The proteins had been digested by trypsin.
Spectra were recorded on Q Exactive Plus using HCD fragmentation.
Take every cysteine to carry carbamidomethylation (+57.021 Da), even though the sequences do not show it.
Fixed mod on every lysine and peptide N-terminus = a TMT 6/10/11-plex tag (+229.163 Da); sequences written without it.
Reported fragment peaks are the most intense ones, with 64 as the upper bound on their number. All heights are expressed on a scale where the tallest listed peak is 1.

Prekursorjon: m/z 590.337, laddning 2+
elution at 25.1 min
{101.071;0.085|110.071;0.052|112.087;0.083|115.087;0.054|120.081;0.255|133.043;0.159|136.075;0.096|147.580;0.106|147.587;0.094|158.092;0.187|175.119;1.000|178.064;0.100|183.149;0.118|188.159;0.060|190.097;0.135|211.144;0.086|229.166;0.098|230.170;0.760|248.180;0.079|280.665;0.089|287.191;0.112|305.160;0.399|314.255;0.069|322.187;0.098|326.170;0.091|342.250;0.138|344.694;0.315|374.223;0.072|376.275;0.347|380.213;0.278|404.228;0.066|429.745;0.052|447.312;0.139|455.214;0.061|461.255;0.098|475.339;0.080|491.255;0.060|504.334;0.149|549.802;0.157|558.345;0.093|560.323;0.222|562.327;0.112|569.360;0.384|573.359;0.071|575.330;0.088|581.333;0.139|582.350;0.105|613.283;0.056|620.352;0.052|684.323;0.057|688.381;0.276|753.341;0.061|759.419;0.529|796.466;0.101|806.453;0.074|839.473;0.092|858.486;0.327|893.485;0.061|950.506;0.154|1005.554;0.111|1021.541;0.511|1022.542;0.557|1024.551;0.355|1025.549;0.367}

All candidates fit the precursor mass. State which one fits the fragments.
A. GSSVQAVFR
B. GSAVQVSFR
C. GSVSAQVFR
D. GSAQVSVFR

A. The b and y ions that match come to 13 for A, 8 for B, 11 for C and 9 for D.

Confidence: 99%
Fragment matches:
175.119: y_1
230.170: tag ion
759.419: b_6
305.160: y_2-NH3
858.486: b_7
688.381: b_5
120.081: imm(F)
560.323: b_4
158.092: y_1-NH3
581.333: prec-H2O^2
287.191: b_1
1005.554: b_8
322.187: y_2
461.255: b_3
101.071: imm(Q)
112.087: imm(R-NH3)
806.453: y_7
374.223: b_2
404.228: y_3-NH3
893.485: y_8
620.352: y_5